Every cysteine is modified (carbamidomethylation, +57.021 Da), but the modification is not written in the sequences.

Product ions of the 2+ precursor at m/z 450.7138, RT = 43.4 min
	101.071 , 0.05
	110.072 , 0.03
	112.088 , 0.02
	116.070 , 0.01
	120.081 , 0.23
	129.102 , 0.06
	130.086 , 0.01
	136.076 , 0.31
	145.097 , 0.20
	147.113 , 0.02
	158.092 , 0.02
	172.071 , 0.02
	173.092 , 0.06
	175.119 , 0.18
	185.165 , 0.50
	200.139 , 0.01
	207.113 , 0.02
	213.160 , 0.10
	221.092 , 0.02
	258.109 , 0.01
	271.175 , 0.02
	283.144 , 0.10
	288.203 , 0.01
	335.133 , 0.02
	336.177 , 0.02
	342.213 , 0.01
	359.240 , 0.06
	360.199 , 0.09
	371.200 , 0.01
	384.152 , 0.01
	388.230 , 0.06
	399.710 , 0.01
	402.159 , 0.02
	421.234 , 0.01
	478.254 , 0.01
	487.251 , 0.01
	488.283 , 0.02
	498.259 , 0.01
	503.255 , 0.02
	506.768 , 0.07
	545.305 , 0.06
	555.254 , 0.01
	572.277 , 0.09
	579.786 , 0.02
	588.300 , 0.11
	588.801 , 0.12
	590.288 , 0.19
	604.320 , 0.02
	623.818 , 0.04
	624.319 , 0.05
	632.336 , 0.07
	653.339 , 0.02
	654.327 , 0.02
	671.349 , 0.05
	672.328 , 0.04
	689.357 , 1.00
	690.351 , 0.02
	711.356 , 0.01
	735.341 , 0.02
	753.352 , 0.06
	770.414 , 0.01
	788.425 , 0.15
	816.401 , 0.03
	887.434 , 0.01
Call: FYSDNVR (firm, 99%)
PTMs: none; Elemental formula: C40H57N11O13; Precursor error: -0.8 ppm; Explained intensity: 28%; Backbone bonds with an ion: 5 of 6; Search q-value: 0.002; Termini: one end was not made by the enzyme; Residues the ladder does not order: N5-V6
Interpreted peaks:
136.076: imm Y
120.081: imm F
590.288: y(5)
175.119: y(1)
283.144: a(2)
572.277: y(5)-H2O
753.352: y(6)
388.230: y(3)
158.092: y(1)-NH3
112.088: imm R-NH3
503.255: y(4)
735.341: y(6)-H2O
371.200: y(3)-NH3

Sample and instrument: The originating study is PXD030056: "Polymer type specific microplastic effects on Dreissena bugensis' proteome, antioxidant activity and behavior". Sample source (organism): Dreissena rostriformis bugensis. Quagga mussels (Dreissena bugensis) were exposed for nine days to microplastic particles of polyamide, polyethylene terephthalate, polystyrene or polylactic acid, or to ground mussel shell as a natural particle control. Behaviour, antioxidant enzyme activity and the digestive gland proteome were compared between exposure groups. The sample: material: digestive gland. The digestion used trypsin. MS used: Q Exactive HF-X.